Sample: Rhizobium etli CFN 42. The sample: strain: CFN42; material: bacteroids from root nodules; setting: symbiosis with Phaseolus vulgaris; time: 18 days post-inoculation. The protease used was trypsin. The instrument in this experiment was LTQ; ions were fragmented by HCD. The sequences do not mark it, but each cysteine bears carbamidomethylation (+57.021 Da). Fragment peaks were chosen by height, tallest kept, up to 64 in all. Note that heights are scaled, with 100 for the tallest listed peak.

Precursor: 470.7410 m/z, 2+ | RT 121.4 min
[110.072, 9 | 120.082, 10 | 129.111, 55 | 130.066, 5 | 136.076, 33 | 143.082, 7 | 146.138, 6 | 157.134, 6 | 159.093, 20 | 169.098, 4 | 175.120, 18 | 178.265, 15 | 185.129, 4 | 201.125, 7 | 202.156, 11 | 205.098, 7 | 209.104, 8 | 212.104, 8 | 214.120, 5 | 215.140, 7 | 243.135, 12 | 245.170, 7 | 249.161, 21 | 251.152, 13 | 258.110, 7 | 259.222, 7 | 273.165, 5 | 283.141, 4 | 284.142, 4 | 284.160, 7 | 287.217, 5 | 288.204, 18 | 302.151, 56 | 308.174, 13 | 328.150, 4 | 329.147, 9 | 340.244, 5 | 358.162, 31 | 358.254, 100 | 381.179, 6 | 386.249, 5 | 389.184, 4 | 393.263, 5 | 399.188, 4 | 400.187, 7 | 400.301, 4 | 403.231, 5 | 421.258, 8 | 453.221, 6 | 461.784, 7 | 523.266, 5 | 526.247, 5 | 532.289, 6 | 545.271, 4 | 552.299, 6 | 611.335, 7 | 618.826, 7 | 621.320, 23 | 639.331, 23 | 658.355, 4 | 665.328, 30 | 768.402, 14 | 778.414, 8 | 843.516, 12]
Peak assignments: 205.098 is y1 +W, 302.151 is y2 +P, 389.184 is y3 +S, 251.152 is b2 +LH, 308.174 is b3 +G, 421.258 is b4 +L, 552.299 is b5 +M, 639.331 is b6 +S, 284.142 is y2-H2O, 621.320 is b6-H2O, 393.263 is a4, 611.335 is a6, 110.072 is H immonium, 159.093 is W immonium
Hits:
#1 LHGLMSPW: 99%
Chemical formula: C44H65N11O10S
Mass error: +4.0 ppm
Share of listed intensity explained: 25%
Bonds covered: 6 of 7
Protein match: Serine protein kinase protein (RHE_CH02817, Q2K6F1)
Organism: Rhizobium etli
Neutral mass: 939.467 Da
Residues whose order the peaks leave open: L1-H2